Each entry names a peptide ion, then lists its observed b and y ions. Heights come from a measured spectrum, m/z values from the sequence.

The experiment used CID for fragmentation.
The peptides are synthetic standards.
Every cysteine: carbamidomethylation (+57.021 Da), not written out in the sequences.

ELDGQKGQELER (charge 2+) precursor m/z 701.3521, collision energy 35
1. peak 243.134 I=1 b(2)
2. peak 304.162 I=4 y(2)
3. peak 336.172 I=1 b(6)++
4. peak 358.161 I=1 b(3)
5. peak 364.682 I=1 b(7)++
6. peak 366.188 I=1 y(6)++
7. peak 415.182 I=1 b(4)
8. peak 417.246 I=15 y(3)
9. peak 430.235 I=10 y(7)++
10. peak 493.233 I=1 b(9)++
11. peak 494.265 I=1 y(8)++
12. peak 522.775 I=80 y(9)++
13. peak 543.241 I=6 b(5)
14. peak 546.288 I=11 y(4)
15. peak 549.775 I=1 b(10)++
16. peak 580.289 I=28 y(10)++
17. peak 614.296 I=1 b(11)++
18. peak 636.831 I=16 y(11)++
19. peak 671.336 I=5 b(6)
20. peak 674.347 I=10 y(5)
21. peak 728.357 I=2 b(7)
22. peak 731.368 I=100 y(6)
23. peak 856.416 I=8 b(8)
24. peak 859.463 I=40 y(7)
25. peak 985.458 I=6 b(9)
26. peak 987.522 I=5 y(8)
27. peak 1044.543 I=11 y(9)
28. peak 1098.543 I=1 b(10)
29. peak 1159.570 I=6 y(10)
30. peak 1227.585 I=7 b(11)

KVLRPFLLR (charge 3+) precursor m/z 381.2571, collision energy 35
1. peak 144.605 I=1 y(2)++
2. peak 171.131 I=1 b(3)++
3. peak 175.119 I=3 y(1)
4. peak 201.147 I=1 y(3)++
5. peak 228.171 I=1 b(2)
6. peak 249.182 I=1 b(4)++
7. peak 288.203 I=1 y(2)
8. peak 323.208 I=2 y(5)++
9. peak 341.255 I=1 b(3)
10. peak 401.258 I=3 y(6)++
11. peak 401.287 I=3 y(3)
12. peak 427.784 I=1 b(7)++
13. peak 457.800 I=76 y(7)++
14. peak 484.326 I=1 b(8)++
15. peak 497.356 I=1 b(4)
16. peak 507.335 I=100 y(8)++
17. peak 548.355 I=1 y(4)
18. peak 645.408 I=2 y(5)
19. peak 741.477 I=1 b(6)
20. peak 854.561 I=1 b(7)

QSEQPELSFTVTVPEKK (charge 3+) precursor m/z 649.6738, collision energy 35
1. peak 202.629 I=1 y(3)++
2. peak 216.098 I=1 b(2)
3. peak 251.155 I=2 y(4)++
4. peak 275.208 I=4 y(2)
5. peak 345.140 I=3 b(3)
6. peak 351.213 I=1 y(6)++
7. peak 400.747 I=1 y(7)++
8. peak 404.250 I=1 y(3)
9. peak 451.271 I=2 y(8)++
10. peak 473.199 I=1 b(4)
11. peak 501.303 I=12 y(4)
12. peak 568.322 I=4 y(10)++
13. peak 570.252 I=1 b(5)
14. peak 600.372 I=4 y(5)
15. peak 624.864 I=13 y(11)++
16. peak 689.385 I=1 y(12)++
17. peak 699.294 I=1 b(6)
18. peak 701.419 I=10 y(6)
19. peak 737.911 I=100 y(13)++
20. peak 800.488 I=2 y(7)
21. peak 801.940 I=6 y(14)++
22. peak 812.378 I=1 b(7)
23. peak 866.462 I=9 y(15)++
24. peak 899.411 I=1 b(8)
25. peak 900.954 I=3 b(16)++
26. peak 901.535 I=4 y(8)
27. peak 1046.479 I=1 b(9)
28. peak 1048.604 I=1 y(9)
29. peak 1135.636 I=1 y(10)
30. peak 1147.527 I=1 b(10)
31. peak 1246.595 I=1 b(11)
32. peak 1347.643 I=1 b(12)
33. peak 1446.711 I=1 b(13)
34. peak 1672.807 I=1 b(15)

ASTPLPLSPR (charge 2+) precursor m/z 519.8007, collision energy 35
1. peak 159.076 I=1 b(2)
2. peak 175.119 I=1 y(1)
3. peak 260.124 I=5 b(3)
4. peak 272.172 I=6 y(2)
5. peak 285.174 I=6 y(5)++
6. peak 357.177 I=1 b(4)
7. peak 359.204 I=9 y(3)
8. peak 390.242 I=100 y(7)++
9. peak 440.766 I=78 y(8)++
10. peak 470.261 I=17 b(5)
11. peak 472.288 I=2 y(4)
12. peak 484.282 I=1 y(9)++
13. peak 567.314 I=1 b(6)
14. peak 569.341 I=60 y(5)
15. peak 680.398 I=4 b(7)
16. peak 682.425 I=5 y(6)
17. peak 767.430 I=3 b(8)
18. peak 779.477 I=84 y(7)
19. peak 864.483 I=1 b(9)
20. peak 880.525 I=3 y(8)
21. peak 967.557 I=1 y(9)

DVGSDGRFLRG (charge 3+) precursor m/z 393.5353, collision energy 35
1. peak 116.574 I=1 y(2)++
2. peak 173.116 I=1 y(3)++
3. peak 215.103 I=54 b(2)
4. peak 232.140 I=1 y(2)
5. peak 246.650 I=1 y(4)++
6. peak 272.124 I=2 b(3)
7. peak 345.224 I=1 y(3)
8. peak 359.156 I=2 b(4)
9. peak 417.691 I=1 b(8)++
10. peak 474.183 I=14 b(5)
11. peak 474.233 I=14 b(9)++
12. peak 482.752 I=100 y(9)++
13. peak 492.293 I=1 y(4)
14. peak 532.286 I=1 y(10)++
15. peak 648.394 I=1 y(5)
16. peak 687.306 I=1 b(7)
17. peak 705.415 I=1 y(6)
18. peak 820.442 I=1 y(7)
19. peak 834.374 I=1 b(8)

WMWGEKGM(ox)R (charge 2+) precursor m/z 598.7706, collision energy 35
1. peak 175.119 I=3 y(1)
2. peak 254.139 I=1 y(4)++
3. peak 318.127 I=20 b(2)
4. peak 322.154 I=2 y(2)
5. peak 347.171 I=1 y(6)++
6. peak 379.176 I=13 y(3)
7. peak 438.197 I=10 b(7)++
8. peak 440.211 I=100 y(7)++
9. peak 504.206 I=12 b(3)
10. peak 505.731 I=12 y(8)++
11. peak 507.271 I=19 y(4)
12. peak 511.715 I=4 b(8)++
13. peak 561.228 I=8 b(4)
14. peak 636.313 I=9 y(5)
15. peak 690.270 I=9 b(5)
16. peak 693.335 I=45 y(6)
17. peak 818.365 I=4 b(6)
18. peak 875.387 I=2 b(7)
19. peak 879.414 I=72 y(7)
20. peak 1010.455 I=5 y(8)
21. peak 1022.422 I=4 b(8)

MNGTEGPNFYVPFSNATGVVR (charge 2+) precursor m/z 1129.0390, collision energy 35
1. peak 373.256 I=1 y(3)
2. peak 404.160 I=1 b(4)
3. peak 430.277 I=1 y(4)
4. peak 524.283 I=1 y(10)++
5. peak 531.325 I=1 y(5)
6. peak 533.202 I=1 b(5)
7. peak 590.224 I=1 b(6)
8. peak 602.362 I=1 y(6)
9. peak 655.349 I=1 y(12)++
10. peak 687.277 I=1 b(7)
11. peak 716.405 I=1 y(7)
12. peak 801.320 I=1 b(8)
13. peak 803.437 I=3 y(8)
14. peak 834.431 I=1 y(15)++
15. peak 862.941 I=3 y(16)++
16. peak 927.463 I=1 y(17)++
17. peak 948.388 I=2 b(9)
18. peak 950.505 I=1 y(9)
19. peak 977.987 I=1 y(18)++
20. peak 1006.497 I=3 y(19)++
21. peak 1047.558 I=100 y(10)
22. peak 1063.519 I=1 y(20)++
23. peak 1111.451 I=6 b(10)
24. peak 1146.627 I=18 y(11)
25. peak 1210.520 I=17 b(11)
26. peak 1307.573 I=1 b(12)
27. peak 1309.690 I=10 y(12)
28. peak 1454.641 I=1 b(13)
29. peak 1456.758 I=4 y(13)
30. peak 1541.673 I=1 b(14)
31. peak 1570.801 I=1 y(14)
32. peak 1655.716 I=1 b(15)
33. peak 1667.854 I=5 y(15)
34. peak 1724.875 I=8 y(16)
35. peak 1726.753 I=1 b(16)
36. peak 1827.801 I=1 b(17)
37. peak 1853.918 I=1 y(17)
38. peak 1884.822 I=1 b(18)
39. peak 1983.891 I=1 b(19)

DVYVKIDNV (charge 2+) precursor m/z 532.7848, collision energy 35
1. peak 215.103 I=30 b(2)
2. peak 232.129 I=4 y(2)
3. peak 344.205 I=1 y(6)++
4. peak 347.156 I=3 y(3)
5. peak 378.166 I=18 b(3)
6. peak 417.224 I=2 b(7)++
7. peak 425.737 I=25 y(7)++
8. peak 460.240 I=9 y(4)
9. peak 474.245 I=10 b(8)++
10. peak 477.234 I=20 b(4)
11. peak 588.335 I=26 y(5)
12. peak 605.329 I=3 b(5)
13. peak 687.404 I=27 y(6)
14. peak 718.413 I=4 b(6)
15. peak 833.440 I=11 b(7)
16. peak 850.467 I=100 y(7)
17. peak 947.483 I=8 b(8)
18. peak 949.535 I=4 y(8)